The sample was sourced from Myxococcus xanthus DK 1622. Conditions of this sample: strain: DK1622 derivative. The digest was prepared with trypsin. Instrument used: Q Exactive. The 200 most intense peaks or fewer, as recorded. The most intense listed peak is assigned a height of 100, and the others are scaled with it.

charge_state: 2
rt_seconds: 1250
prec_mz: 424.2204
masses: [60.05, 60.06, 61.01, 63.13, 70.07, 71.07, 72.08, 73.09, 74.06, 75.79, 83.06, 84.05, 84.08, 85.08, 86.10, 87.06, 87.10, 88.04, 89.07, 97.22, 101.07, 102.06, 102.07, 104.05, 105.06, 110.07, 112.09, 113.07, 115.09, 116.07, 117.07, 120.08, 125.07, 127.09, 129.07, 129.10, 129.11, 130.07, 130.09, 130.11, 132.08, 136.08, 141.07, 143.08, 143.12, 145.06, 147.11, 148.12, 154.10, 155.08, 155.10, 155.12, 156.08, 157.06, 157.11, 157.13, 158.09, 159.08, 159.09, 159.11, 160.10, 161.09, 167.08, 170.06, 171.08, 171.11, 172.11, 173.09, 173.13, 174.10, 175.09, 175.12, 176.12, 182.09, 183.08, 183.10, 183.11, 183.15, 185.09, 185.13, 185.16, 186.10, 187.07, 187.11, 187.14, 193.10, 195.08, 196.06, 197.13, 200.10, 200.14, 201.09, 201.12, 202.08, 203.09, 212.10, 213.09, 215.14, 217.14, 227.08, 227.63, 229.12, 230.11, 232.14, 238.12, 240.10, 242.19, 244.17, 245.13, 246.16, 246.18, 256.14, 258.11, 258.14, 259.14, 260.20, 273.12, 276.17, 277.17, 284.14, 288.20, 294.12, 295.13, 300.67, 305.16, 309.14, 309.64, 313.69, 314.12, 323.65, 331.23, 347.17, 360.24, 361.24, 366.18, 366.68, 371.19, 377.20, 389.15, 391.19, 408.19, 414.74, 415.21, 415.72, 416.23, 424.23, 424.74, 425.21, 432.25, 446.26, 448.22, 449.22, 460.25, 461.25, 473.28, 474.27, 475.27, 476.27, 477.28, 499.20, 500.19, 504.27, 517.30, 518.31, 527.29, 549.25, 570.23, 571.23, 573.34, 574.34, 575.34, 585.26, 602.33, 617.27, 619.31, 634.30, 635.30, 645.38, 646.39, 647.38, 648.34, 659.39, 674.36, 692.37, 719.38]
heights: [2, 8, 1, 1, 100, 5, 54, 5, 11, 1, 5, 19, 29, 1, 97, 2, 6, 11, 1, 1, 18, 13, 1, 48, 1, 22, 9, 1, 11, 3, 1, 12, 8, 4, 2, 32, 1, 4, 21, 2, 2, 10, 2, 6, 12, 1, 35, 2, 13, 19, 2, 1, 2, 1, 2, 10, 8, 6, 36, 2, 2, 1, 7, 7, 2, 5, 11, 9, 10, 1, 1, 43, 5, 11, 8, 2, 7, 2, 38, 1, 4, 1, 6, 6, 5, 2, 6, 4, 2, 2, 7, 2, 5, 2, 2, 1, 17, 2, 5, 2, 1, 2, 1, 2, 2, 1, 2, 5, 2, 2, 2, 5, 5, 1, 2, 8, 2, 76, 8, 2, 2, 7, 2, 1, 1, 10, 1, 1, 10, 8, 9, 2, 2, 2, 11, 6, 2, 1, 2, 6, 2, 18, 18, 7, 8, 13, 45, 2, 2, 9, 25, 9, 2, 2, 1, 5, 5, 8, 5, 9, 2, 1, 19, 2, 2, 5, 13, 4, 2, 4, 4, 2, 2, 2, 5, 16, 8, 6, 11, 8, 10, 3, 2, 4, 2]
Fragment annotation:
147.11  y1
260.20  y2
331.23  y3
446.26  y4
517.30  y5
648.34  y6
719.38  y7
200.10  b2
129.10  y1-H2O
130.09  y1-NH3
242.19  y2-H2O
182.09  b2-H2O
183.08  b2-NH3
314.12  b3-NH3
499.20  b5-H2O
570.23  b6-H2O
101.07  a1
172.11  a2
415.21  prec-H2O(2+)
258.11  internal-ADA
371.19  internal-ADAL
389.15  internal-AMAD
84.05  Imm-Q-NH3
84.08  Imm-K-NH3
86.10  Imm-L/I
88.04  Imm-D
104.05  Imm-M
85.08  Imm-K-NH3 13C
87.10  Imm-L/I 13C
102.07  a1 13C
105.06  Imm-M 13C
148.12  y1 13C
183.10  b2-H2O 13C
415.72  prec-H2O(2+) 13C
Assignment: QAMADALK [99%]
Chemical formula: C35H62N10O12S; Calculated mass: 846.4269 Da; Precursor error: -0.8 ppm; Bonds covered: 7 of 7; Source protein: Sigma-54 dependent DNA-binding response regulator FrgC (frgC, Q1DD85); Residues: 429-436; Species: Myxococcus xanthus; Precursor neutral mass: 846.426 Da